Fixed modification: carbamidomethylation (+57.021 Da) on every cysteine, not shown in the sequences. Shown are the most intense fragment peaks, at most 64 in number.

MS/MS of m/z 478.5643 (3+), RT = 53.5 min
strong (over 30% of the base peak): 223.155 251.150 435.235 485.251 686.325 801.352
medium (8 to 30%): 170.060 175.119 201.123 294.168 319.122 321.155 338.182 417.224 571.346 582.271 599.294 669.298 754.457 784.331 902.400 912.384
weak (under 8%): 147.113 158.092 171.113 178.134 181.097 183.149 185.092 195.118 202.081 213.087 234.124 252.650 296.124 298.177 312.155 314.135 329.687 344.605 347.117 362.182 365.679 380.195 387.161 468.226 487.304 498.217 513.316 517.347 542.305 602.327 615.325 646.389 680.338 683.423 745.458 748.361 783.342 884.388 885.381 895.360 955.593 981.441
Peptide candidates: {"HLPSPTDSNFYR": "99%"}
Modified residues: none | Formula: C64H92N18O20 | Calculated mass: 1432.6735 Da | Precursor error: -1.7 ppm | Source protein: Epidermal growth factor receptor (EGFR, P00533) | Observed mass: 1432.671 Da | Order not fixed by the main ion series: H1-L2, P3-S4
Fragment matches: 175.12 [y1] | 338.18 [y2] | 485.25 [y3] | 599.29 [y4] | 686.33 [y5] | 801.35 [y6] | 902.40 [y7] | 251.15 [b2] | 435.24 [b4] | 748.36 [b7] | 158.09 [y1-NH3] | 321.16 [y2-NH3] | 468.23 [y3-NH3] | 582.27 [y4-NH3] | 669.30 [y5-NH3] | 783.34 [y6-H2O] | 784.33 [y6-NH3] | 884.39 [y7-H2O] | 885.38 [y7-NH3] | 981.44 [y8-H2O] | 417.22 [b4-H2O] | 615.33 [b6-H2O] | 365.68 [b7-H2O 2+] | 223.16 [a2] | 185.09 [internal PS] | 202.08 [internal SN] | 296.12 [internal PTD-H2O] | 298.18 [internal LPS] | 314.14 [internal PTD] | 498.22 [internal PSPTD]

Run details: The sample was prepared from Homo sapiens. Experimental condition: material: cells; genotype: wild type EGFR; extract: EGFR immunoprecipitate; method: AP-MS, Q Exactive. The fragmentation method was HCD.